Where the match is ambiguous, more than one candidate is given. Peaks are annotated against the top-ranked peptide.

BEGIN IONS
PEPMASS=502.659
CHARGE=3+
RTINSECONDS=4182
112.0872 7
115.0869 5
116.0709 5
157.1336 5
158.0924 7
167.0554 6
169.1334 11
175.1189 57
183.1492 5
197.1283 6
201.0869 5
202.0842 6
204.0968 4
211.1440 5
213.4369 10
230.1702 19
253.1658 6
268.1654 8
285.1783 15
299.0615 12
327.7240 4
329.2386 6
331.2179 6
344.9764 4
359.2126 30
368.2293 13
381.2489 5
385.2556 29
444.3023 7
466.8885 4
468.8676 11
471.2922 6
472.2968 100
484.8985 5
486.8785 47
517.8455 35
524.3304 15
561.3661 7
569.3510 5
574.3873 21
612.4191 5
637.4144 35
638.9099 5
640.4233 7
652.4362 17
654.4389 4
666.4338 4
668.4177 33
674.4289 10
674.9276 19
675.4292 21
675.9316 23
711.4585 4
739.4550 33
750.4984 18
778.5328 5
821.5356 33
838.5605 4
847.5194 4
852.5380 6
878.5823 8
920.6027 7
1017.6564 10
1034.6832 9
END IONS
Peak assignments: imm(R-NH3) 112.0872; y1-NH3 158.0924; internal PV-CO 169.1334; y1 175.1189; internal LP-CO 183.1492; internal PV 197.1283; internal LP 211.1440; cleaved tag 230.1702; internal PVA 268.1654; y5²⁺ 327.7240; a1 331.2179; b1 359.2126; y3-NH3 368.2293; internal LPVA 381.2489; y3 385.2556; a2 444.3023; b2 472.2968; y9²⁺ 517.8455; y4-NH3 524.3304; b8²⁺ 561.3661; b3 569.3510; y10²⁺ 574.3873; y5-NH3 637.4144; a4 640.4233; y5 654.4389; b10²⁺ 666.4338; b4 668.4177; a5 711.4585; b5 739.4550; y6-NH3 750.4984; y7-NH3 821.5356; y7 838.5605; b6 852.5380; y8-NH3 920.6027; y9-NH3 1017.6564; y9 1034.6832
Interpretation: [TMT6plex]-ELPVAILRPLR
How sure: 99%
Theoretical neutral mass: 1504.9656 Da
Share of listed intensity explained: 69%
Cleavages seen: 8 of 10
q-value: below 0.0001
Protein: Obscurin (OBSCN, A0A9L0SKN7)
Organism: Equus caballus
Observed mass: 1504.955 Da
Order not fixed by the main ion series: L7-R8, P9-L10

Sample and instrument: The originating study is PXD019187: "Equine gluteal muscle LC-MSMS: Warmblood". Sample from Equus caballus. Experimental condition: strain: Warmblood; material: gluteus medius muscle; mixed groups: myofibrillar myopathy and control horses in one TMT10 set; extract: RIPA buffer protein extract, tryptic peptides. Digestion protease: trypsin. For these measurements the instrument was Q Exactive HF.